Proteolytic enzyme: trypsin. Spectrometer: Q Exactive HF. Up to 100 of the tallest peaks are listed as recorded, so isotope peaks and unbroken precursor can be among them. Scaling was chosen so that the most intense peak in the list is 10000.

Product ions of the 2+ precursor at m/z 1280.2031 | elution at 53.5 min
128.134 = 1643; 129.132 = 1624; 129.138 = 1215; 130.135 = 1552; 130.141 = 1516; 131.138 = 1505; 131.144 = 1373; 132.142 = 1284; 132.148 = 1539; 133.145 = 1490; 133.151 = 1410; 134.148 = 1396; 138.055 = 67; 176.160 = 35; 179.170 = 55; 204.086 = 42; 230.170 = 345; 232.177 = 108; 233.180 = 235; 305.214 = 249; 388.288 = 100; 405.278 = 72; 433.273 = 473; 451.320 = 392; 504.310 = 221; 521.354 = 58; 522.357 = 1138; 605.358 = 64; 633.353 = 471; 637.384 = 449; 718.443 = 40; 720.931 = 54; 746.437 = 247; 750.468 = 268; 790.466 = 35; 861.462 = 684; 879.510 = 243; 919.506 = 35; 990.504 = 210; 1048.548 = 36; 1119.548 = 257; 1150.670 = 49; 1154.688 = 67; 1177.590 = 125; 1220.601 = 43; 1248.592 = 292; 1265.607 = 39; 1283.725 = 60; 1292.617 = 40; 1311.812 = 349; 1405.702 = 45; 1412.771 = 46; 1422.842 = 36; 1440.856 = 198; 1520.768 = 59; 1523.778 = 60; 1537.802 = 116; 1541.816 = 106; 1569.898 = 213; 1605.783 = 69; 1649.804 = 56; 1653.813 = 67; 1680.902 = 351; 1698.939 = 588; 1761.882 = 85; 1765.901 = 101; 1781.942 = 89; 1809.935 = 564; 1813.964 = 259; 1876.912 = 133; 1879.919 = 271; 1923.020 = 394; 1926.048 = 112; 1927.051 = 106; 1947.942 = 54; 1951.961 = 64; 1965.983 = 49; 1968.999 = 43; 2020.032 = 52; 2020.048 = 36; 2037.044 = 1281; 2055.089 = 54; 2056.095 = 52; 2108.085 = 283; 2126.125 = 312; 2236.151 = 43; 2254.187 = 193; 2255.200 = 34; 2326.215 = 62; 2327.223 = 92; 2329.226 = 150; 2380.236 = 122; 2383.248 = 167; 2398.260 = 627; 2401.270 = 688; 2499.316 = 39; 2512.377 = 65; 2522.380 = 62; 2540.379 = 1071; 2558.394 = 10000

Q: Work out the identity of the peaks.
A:
ion	m/z
tag reporter	128.134
tag reporter	129.132
tag reporter	130.135
tag reporter	132.148
tag reporter	130.141
tag reporter	131.138
tag reporter	133.145
tag reporter	133.151
tag reporter	134.148
tag reporter	131.144
tag reporter	132.142
tag reporter	129.138
y2	522.357
b5	861.462
y9	1698.939
b10	1809.935
b1	433.273
b3	633.353
y3	637.384
b11	1923.020
y1	451.320
b9	1680.902
y6	1311.812
b8	1248.592
y4	750.468
y10	1813.964
b7	1119.548
whole tag	305.214
b4	746.437
y5	879.510
b2	504.310
y8	1569.898
b6	990.504
y7	1440.856
a10	1781.942
a1	405.278
a3	605.358
y7^2	720.931
b12-H2O	2020.032
a8	1220.601
a4	718.443
y7-H2O	1422.842
int(K[TMTpro]EID)	790.466

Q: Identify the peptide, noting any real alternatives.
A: [TMTpro]-QAELDEEEK[TMTpro]EIDAK[TMTpro] (confident, 99%)

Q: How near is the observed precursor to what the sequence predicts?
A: A theoretical m/z of 1280.2021 puts the error at +0.8 ppm.

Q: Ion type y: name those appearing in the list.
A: y1, y2, y3, y4, y5, y6, y7, y8, y9 and y10.

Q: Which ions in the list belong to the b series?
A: b1, b2, b3, b4, b5, b6, b7, b8, b9, b10 and b11.